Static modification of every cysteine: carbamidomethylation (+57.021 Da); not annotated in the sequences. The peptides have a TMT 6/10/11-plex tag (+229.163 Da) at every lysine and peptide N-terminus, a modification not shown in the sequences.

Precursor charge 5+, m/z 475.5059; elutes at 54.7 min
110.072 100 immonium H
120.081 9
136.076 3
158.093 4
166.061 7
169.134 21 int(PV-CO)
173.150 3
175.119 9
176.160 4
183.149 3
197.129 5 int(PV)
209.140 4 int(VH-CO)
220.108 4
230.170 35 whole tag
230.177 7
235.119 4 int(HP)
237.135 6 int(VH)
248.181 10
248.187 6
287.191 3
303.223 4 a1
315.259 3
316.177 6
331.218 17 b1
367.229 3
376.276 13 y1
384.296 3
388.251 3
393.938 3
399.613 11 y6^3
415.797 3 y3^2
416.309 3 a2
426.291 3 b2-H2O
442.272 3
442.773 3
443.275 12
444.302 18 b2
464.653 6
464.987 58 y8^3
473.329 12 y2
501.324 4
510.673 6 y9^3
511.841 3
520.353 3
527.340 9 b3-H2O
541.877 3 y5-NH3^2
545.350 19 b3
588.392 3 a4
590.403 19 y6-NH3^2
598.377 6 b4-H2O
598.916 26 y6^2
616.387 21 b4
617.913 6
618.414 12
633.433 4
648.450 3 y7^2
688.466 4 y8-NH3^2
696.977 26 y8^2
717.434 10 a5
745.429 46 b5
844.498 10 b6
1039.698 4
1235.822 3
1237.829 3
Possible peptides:
  TITAEVHPVPLRKPK, probability 99%
Molecular formula: C101[13C]12H192N25[15N]3O26 | Calculated monoisotopic mass: 2372.4876 Da | Error: +2.3 ppm | Explained intensity: 77% | Cleavages seen: 12 of 14 | Source protein: Harmonin (USH1C, Q9Y6N9) | Residues: 389-403 | Species: Homo sapiens | Measured neutral mass: 2372.493 Da

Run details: Organism: Homo sapiens. Recorded for this sample: run type: fraction series; material: cells; fraction: 8. Digestion of the proteins employed trypsin. The peptide ions were fragmented by HCD; the mass spectrometer was Q Exactive HF.